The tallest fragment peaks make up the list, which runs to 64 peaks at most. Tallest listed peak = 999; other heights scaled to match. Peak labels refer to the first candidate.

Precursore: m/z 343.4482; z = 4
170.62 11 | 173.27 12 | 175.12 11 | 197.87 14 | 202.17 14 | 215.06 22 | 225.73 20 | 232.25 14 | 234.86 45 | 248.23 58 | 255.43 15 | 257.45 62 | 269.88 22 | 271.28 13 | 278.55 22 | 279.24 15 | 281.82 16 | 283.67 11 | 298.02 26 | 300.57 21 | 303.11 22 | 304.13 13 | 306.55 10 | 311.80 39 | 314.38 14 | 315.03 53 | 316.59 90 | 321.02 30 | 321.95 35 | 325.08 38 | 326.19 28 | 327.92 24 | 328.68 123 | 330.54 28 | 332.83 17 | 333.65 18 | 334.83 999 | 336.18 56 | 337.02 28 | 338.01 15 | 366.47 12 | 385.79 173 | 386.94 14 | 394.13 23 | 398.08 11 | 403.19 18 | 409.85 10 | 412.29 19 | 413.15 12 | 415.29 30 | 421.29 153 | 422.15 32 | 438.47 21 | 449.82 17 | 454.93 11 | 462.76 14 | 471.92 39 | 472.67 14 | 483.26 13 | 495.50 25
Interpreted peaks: 385.79 -> y6²⁺ | 421.29 -> y7²⁺ +A
Call: KKTATAVAHC(+57.02)KR, 0.99
Theoretical neutral mass: 1369.7612 Da
Share of listed intensity explained: 12%
Observed mass: 1369.764 Da

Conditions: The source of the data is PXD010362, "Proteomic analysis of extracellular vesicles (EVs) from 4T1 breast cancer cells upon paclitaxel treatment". The sample was obtained from Mus musculus. Sample conditions: strain: 4T1; material: extracellular vesicles; treatment: vehicle (cremophor); time: 72 h; medium: EV-depleted medium with 5% FBS. For these measurements the instrument was LTQ Orbitrap Elite. Fragment masses are of low resolution, good to about 0.5 m/z.